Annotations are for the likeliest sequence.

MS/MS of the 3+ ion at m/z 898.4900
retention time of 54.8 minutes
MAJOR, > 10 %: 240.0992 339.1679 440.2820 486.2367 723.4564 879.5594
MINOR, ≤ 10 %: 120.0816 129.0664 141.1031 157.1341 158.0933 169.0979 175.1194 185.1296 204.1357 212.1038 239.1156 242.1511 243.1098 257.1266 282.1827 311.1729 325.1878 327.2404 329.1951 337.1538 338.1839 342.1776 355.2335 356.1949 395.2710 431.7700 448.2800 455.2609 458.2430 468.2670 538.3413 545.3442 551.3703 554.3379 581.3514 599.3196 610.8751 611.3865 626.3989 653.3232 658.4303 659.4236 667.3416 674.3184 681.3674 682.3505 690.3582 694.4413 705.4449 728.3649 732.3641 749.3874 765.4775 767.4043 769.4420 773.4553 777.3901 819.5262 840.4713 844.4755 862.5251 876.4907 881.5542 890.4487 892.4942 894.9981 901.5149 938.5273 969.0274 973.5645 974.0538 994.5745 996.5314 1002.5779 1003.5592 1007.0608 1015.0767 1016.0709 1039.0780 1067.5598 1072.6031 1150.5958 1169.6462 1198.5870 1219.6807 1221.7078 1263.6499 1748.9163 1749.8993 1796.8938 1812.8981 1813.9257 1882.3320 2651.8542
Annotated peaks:
175.1194 → y(1) +R
329.1951 → y(3) +PG
879.5594 → y(8)
440.2820 → y(8)^2+
994.5745 → y(9) +D
554.3379 → y(10)^2+ +I
610.8751 → y(11)^2+ +I
938.5273 → y(17)^2+
974.0538 → y(18)^2+ +A
1169.6462 → y(21)^2+ +FIM
257.1266 → b(2) +QQ
356.1949 → b(3) +V
158.0933 → y(1)-NH3
468.2670 → y(4)-NH3
581.3514 → y(5)-NH3
694.4413 → y(6)-NH3
765.4775 → y(7)-NH3
862.5251 → y(8)-NH3
431.7700 → y(8)-NH3^2+
239.1156 → b(2)-H2O
240.0992 → b(2)-NH3
338.1839 → b(3)-H2O
339.1679 → b(3)-NH3
486.2367 → b(4)-NH3
599.3196 → b(5)-NH3
728.3649 → b(13)-H2O^2+
1796.8938 → b(16)-H2O
892.4942 → precursor-H2O^3+
141.1031 → internal PA-CO
157.1341 → internal AI-CO
169.0979 → internal PA
185.1296 → internal AI
282.1827 → internal PAI
551.3703 → internal PAILR
120.0816 → Imm-F
Leading candidate: QQVFIMAATN(+0.98)RPDIIDPAILRPGR (prob. 60%) or QQVFIMAATNRPDIIDPAILRPGR isolated at M+1 (prob. 25%)
Protein: Nuclear valosin-containing protein-like (NVL, O15381) | Organism: Homo sapiens

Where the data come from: The sample originates from Homo sapiens. Protease for the digest: trypsin. The data were collected using HCD fragmentation.